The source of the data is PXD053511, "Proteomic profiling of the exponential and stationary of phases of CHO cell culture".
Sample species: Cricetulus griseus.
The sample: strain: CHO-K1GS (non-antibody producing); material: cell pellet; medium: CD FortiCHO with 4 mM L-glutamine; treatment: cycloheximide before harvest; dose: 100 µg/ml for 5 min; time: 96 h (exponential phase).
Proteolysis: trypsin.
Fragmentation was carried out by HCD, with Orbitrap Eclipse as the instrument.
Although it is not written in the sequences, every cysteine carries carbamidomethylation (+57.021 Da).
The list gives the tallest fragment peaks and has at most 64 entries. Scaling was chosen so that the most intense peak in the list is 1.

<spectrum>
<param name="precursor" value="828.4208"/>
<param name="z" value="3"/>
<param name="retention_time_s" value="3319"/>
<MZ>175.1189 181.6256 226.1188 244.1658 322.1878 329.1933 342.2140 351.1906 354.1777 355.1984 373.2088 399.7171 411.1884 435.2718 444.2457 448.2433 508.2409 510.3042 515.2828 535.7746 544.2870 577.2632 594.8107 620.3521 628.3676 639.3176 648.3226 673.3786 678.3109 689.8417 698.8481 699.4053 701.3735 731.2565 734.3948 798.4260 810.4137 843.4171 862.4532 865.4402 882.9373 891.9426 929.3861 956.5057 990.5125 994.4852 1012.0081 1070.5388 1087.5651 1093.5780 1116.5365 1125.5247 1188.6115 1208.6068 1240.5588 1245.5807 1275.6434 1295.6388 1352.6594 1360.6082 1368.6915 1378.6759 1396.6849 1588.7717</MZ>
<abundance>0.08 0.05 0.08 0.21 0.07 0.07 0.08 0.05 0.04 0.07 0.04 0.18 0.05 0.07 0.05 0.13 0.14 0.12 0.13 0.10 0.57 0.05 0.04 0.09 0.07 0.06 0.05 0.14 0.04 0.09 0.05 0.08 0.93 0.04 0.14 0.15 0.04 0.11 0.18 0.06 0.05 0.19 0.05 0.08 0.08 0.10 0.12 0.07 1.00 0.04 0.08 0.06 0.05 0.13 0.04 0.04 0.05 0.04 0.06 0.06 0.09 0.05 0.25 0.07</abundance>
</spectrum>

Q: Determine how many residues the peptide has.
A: 23 residues in total.

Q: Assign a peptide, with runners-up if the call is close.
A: TARPFGAPPPTDSTPQQNGQLFR, probability 99%

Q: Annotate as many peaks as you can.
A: y9 (1087.5651), b7 (701.3735), y9++ (544.2870), b14 (1396.6849), y16++ (891.9426), y7 (862.4532), b8++ (399.7171), b8 (798.4260), a7 (673.3786), int. PPPTD (508.2409), y6 (734.3948), b12 (1208.6068), b9++ (448.2433), y15++ (843.4171), y9-NH3++ (535.7746), y5 (620.3521), b14-H2O++ (689.8417), a14 (1368.6915), y8 (990.5125), int. PQ (226.1188), y1 (175.1189), b3 (329.1933), y14 (1588.7717), y2 (322.1878), y9-NH3 (1070.5388), y3 (435.2718), b13-H2O++ (639.3176), int. PPTD (411.1884), b14-H2O (1378.6759), y16-H2O++ (882.9373), y10 (1188.6115), b14++ (698.8481), y11 (1275.6434), b7++ (351.1906), b13++ (648.3226), b13 (1295.6388), b11 (1093.5780), y10++ (594.8107), int. PQQ (354.1777)
Another precursor seems to contribute: KAAAPAPEEEMDECEQALAAEPK, 3+, precursor 829.05. Ions: y2 (244.1658), b4 (342.2140), y3 (373.2088), y4 (444.2457), b6 (510.3042), y5 (515.2828), y6 (628.3676), y7 (699.4053), b9 (865.4402), y9 (956.5057), b10 (994.4852), y10 (1116.5365), b11 (1125.5247), b12 (1240.5588), y11 (1245.5807), y12 (1360.6082)